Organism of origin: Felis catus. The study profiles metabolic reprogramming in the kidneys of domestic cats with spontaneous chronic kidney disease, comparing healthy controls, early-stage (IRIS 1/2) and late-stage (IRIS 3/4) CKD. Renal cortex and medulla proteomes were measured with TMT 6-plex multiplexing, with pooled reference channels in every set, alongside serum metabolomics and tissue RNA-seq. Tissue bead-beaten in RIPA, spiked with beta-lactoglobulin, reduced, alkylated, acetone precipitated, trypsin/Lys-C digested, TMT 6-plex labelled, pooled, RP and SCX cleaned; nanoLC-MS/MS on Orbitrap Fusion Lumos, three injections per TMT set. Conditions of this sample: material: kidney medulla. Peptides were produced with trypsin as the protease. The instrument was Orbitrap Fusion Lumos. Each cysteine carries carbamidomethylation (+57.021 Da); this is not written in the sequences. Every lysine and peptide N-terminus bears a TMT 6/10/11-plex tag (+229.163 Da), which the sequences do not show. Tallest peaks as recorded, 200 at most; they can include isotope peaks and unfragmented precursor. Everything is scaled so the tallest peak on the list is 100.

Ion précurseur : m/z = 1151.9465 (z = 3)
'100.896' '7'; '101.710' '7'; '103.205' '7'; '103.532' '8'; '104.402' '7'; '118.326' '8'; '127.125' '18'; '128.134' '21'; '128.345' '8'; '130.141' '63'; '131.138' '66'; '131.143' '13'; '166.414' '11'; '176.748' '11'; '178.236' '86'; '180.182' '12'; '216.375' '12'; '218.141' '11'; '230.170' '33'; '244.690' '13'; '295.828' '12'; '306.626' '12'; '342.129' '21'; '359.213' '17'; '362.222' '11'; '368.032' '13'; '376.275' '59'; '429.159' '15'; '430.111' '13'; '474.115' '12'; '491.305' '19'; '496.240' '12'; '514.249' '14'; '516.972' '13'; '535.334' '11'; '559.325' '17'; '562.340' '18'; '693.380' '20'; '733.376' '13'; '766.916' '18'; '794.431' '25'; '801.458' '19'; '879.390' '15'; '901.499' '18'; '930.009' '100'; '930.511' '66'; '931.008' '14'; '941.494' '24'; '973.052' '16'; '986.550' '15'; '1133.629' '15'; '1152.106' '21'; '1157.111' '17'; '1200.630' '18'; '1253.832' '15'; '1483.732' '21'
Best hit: ESLLEEFREVALGVGIPEDSIFTMADK (confident)
Modified residues: only the fixed ones
Matched intensity: 62%
Cleavages seen: 15 of 26
Protein match: Protein AMBP (AMBP, E1CJT2)
Residues: 159-185
Species: Felis catus
Precursor neutral mass: 3452.818 Da
Order not shown by the fragments: S2-L3, L4-E5, E6-A11, L12-V14, P17-D19
Ions assigned:
ion	m/z
reporter	127.125
reporter	128.134
reporter	130.141
reporter	131.138
reporter	131.143
cleaved tag	230.170
int(PED)	342.129
b1	359.213
y1	376.275
int(PEDS)	429.159
y2	491.305
b3	559.325
y3	562.340
y4	693.380
b11++	766.916
y5	794.431
b5	801.458
b14++	901.499
b15++	930.009
b15++ iso1	930.511
b15++ iso2	931.008
y6	941.494
b16++	986.550
b19++	1157.111
b20++	1200.630